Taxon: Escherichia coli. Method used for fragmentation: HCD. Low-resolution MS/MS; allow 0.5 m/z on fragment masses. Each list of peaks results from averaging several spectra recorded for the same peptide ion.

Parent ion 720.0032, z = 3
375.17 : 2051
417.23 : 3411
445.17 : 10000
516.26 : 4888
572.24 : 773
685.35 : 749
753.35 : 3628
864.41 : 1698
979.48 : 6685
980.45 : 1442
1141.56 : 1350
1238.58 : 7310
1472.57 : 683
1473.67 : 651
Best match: E(pyro)FDAAGISFPYPQMDVNFK
Reliability: good, 90%
Matched intensity: 74% | From protein: Small-conductance mechanosensitive channel (mscS, P0C0S1) | Position in protein: 260-278 | Species: Escherichia coli | Residues the ladder does not order: E1-A4, G6-I7, S8-F9, Y11-Q13, M14-K19
Identified fragments: a4 = 417.23, b4 = 445.17, b5 = 516.26, y6 = 753.35, y7-NH3 = 864.41, y9 = 1141.56, y10 = 1238.58, y12 = 1472.57, y12 iso1 = 1473.67